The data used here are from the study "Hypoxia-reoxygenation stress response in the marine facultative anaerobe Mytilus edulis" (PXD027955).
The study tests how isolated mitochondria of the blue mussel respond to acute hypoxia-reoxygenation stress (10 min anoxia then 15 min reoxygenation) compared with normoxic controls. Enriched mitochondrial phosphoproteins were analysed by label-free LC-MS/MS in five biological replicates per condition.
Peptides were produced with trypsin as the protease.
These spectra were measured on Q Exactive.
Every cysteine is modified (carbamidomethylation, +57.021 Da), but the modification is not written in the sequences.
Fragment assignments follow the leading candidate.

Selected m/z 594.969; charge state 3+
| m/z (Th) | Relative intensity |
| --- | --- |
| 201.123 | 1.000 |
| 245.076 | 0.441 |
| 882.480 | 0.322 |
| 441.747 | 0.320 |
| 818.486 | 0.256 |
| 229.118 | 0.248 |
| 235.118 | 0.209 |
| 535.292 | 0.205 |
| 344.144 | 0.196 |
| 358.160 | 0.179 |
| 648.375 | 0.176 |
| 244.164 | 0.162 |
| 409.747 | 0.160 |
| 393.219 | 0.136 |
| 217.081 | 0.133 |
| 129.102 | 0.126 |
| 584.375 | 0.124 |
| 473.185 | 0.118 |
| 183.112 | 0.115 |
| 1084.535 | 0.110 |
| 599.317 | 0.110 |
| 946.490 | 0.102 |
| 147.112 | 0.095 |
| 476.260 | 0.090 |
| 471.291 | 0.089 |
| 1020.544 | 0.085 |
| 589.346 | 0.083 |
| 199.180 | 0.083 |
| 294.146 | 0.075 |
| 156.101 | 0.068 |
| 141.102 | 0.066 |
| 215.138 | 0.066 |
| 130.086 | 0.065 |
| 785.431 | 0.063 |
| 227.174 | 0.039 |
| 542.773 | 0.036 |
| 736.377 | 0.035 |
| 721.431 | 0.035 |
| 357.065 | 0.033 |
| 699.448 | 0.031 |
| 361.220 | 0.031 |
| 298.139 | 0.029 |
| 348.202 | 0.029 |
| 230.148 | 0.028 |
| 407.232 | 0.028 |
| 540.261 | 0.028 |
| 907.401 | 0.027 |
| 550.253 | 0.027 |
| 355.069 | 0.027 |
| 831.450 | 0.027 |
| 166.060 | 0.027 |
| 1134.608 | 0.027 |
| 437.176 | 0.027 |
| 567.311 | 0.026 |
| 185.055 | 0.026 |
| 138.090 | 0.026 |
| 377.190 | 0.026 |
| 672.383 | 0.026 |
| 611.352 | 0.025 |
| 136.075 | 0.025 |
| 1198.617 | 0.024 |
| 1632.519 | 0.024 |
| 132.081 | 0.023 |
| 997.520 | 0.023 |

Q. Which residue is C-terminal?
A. Lysine (K)

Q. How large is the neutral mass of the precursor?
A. Computed: 1781.885 Da. Method: (m/z − 1.00728) × 3.

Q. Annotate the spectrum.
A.
147.112: y1
294.146: y2
407.232: y3
535.292: y5
648.375: y6
785.431: y7
393.219: y7^2
882.480: y8
441.747: y8^2
997.520: y9
1084.535: y10
542.773: y10^2
599.317: y11^2
229.118: b2
344.144: b3
473.185: b4
129.102: y1-18
130.086: y1-17
230.148: y2-64
471.291: y5-64
584.375: y6-64
721.431: y7-64
361.220: y7-64^2
818.486: y8-64
409.747: y8-64^2
1020.544: y10-64
736.377: b14-18^2
201.123: a2
199.180: int IL-28
217.081: int DE-28
227.174: int IL
235.118: int PH
245.076: int DE
348.202: int PHI
358.160: int LDE
437.176: int SDPH
476.260: int PHIGA
589.346: int PHIGAL

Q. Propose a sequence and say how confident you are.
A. {"DLDEILSDPHIGALM[Oxidation]K": "99%"}

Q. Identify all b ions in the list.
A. b2, b3 and b4.

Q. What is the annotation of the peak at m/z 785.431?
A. It is y7 at m/z 785.431: the last 7 residues (HIGALMK), charge 1+.

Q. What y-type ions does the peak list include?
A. y1, y2, y3, y5, y6, y7, y8, y9, y10 and y11.